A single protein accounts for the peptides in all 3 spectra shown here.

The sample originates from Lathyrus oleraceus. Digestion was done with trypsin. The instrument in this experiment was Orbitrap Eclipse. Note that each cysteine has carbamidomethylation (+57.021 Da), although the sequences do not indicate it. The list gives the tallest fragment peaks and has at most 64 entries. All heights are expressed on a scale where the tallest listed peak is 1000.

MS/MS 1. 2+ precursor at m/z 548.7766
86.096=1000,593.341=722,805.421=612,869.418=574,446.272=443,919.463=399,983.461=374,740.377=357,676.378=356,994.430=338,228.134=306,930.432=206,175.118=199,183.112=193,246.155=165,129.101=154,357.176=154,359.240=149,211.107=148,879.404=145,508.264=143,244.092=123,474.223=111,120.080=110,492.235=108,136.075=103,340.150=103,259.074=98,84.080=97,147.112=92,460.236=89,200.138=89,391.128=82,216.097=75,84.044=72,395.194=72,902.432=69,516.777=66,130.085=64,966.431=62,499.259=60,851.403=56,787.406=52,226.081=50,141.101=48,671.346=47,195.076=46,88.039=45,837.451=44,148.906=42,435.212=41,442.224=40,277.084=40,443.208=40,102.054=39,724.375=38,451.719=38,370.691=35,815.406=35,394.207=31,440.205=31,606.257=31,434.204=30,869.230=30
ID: INEM[Oxidation]FSLAR, 99%
Annotation: 84.044: imm. E-H2O; 86.096: imm. L/I; 102.054: imm. E; 120.080: imm. F; 175.118: y_1; 200.138: a_2; 211.107: b_2-NH3; 216.097: internal-NE-CO; 226.081: internal-NE-H2O; 228.134: b_2; 244.092: internal-NE; 246.155: y_2; 259.074: internal-EM[Oxidation]-H2O; 277.084: internal-EM[Oxidation]; 340.150: b_3-NH3; 357.176: b_3; 359.240: y_3; 370.691: y_6++; 391.128: internal-NEM[Oxidation]; 435.212: y_7++; 446.272: y_4; 460.236: y_8-CH4SO++; 492.235: y_8++; 516.777: precursor-CH4SO++; 593.341: y_5; 676.378: y_6-CH4SO; 740.377: y_6; 805.421: y_7-CH4SO; 851.403: b_7; 869.418: y_7; 919.463: y_8-CH4SO; 966.431: y_8-NH3; 983.461: y_8

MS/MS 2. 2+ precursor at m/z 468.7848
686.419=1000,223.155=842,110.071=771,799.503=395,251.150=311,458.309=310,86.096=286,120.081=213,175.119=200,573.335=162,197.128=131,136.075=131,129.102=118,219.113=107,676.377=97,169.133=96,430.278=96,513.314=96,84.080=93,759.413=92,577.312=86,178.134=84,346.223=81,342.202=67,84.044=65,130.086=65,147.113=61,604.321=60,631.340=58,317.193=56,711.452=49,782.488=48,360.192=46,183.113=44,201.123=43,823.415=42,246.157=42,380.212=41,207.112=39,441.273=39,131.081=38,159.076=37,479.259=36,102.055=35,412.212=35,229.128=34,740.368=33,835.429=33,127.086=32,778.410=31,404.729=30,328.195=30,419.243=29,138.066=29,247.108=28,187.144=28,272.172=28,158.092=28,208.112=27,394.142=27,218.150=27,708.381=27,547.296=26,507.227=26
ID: HILDLVAR, 99%
Annotation: 86.096: imm. L/I; 110.071: imm. H; 158.092: y_1-NH3; 175.119: y_1; 223.155: a_2; 229.128: y_2-NH3; 246.157: y_2; 251.150: b_2; 328.195: y_3-NH3; 342.202: internal-ILD; 346.223: b_3-H2O; 441.273: internal-LDLV; 458.309: y_4; 479.259: b_4; 573.335: y_5; 686.419: y_6; 799.503: y_7

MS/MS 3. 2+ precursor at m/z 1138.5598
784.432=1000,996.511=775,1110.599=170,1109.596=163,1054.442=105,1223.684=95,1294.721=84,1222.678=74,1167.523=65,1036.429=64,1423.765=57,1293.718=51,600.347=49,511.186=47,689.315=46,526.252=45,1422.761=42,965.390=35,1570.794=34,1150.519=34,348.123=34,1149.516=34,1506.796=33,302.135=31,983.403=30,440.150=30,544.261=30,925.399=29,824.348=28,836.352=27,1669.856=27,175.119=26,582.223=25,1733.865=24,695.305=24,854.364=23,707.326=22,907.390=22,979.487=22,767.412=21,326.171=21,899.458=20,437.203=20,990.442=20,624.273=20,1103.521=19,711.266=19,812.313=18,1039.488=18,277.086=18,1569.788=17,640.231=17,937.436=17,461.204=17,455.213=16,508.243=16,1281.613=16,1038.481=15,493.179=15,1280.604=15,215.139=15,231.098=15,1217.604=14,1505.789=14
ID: ELTEAYM[Oxidation]EALIPDPSPTNIR, 99%
Annotation: 175.119: y_1; 215.139: a_2; 231.098: internal-TE; 277.086: internal-M[Oxidation]E; 302.135: internal-TEA; 326.171: b_3-H2O; 348.123: internal-M[Oxidation]EA; 440.150: internal-YM[Oxidation]E; 455.213: b_4-H2O; 461.204: internal-M[Oxidation]EAL; 511.186: internal-EAYM[Oxidation]; 526.252: b_5-H2O; 544.261: b_5; 600.347: y_5; 689.315: b_6-H2O; 707.326: b_6; 767.412: y_7-NH3; 784.432: y_7; 836.352: b_7-H2O; 854.364: b_7; 899.458: y_8; 965.390: b_8-H2O; 979.487: y_9-NH3; 983.403: b_8; 990.442: b_9-CH4SO; 996.511: y_9; 1036.429: b_9-H2O; 1054.442: b_9; 1103.521: b_10-CH4SO; 1109.596: y_10; 1110.599: y_10 iso1; 1149.516: b_10-H2O; 1150.519: b_10-H2O iso1; 1167.523: b_10; 1222.678: y_11; 1223.684: y_11 iso1; 1280.604: b_11; 1281.613: b_11 iso1; 1293.718: y_12; 1422.761: y_13; 1423.765: y_13 iso1; 1505.789: y_14-CH4SO; 1569.788: y_14

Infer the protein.
ATP-dependent zinc metalloprotease FTSH 12 (KIW84_044279, A0A9D4XHG0, Pisum sativum).

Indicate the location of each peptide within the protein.
ELTEAYMEALIPDPSPTNIR (167-186), INEMFSLAR (555-563), HILDLVAR (920-927).

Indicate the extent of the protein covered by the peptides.
Coverage by residue: 37 of 990 (4%).